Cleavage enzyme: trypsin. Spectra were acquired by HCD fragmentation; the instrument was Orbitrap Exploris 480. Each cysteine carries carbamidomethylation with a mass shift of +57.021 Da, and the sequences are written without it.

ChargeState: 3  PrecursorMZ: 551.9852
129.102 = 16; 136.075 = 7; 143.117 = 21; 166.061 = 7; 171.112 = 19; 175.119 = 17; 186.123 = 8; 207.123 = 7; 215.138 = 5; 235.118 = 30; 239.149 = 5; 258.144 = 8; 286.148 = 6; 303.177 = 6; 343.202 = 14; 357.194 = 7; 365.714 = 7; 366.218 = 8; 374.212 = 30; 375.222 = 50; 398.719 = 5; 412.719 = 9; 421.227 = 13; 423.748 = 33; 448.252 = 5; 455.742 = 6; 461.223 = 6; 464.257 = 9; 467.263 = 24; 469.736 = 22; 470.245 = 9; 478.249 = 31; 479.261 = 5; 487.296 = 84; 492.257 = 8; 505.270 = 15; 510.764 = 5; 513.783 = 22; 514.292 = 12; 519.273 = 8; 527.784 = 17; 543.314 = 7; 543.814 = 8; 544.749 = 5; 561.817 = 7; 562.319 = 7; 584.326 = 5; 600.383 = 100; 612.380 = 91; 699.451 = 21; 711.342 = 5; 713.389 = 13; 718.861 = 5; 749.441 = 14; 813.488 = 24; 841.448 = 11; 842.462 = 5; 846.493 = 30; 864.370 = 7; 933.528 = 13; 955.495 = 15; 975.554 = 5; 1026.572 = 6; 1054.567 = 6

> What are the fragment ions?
[(175.119, "y1 +R"), (303.177, "y2 +Q"), (374.212, "y3 +A"), (487.296, "y4 +I"), (600.383, "y5 +I"), (699.451, "y6 +V"), (813.488, "y7 +N"), (186.123, "b2 +GK"), (713.389, "b6"), (357.194, "b6^2"), (841.448, "b7 +Q"), (421.227, "b7^2"), (955.495, "b8 +N"), (478.249, "b8^2"), (1054.567, "b9 +V"), (527.784, "b9^2"), (584.326, "b10^2 +I"), (286.148, "y2-17"), (412.719, "b7-17^2"), (469.736, "b8-17^2"), (519.273, "b9-17^2"), (1026.572, "a9")]

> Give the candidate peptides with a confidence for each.
GKREELQNVIIAQR 99%

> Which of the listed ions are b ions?
b2, b6, b7, b8, b9 and b10.

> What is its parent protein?
Large ribosomal subunit protein eL36 (rpl-36, P49181), residues 87 to 100.

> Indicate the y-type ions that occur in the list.
y1, y2, y3, y4, y5, y6 and y7.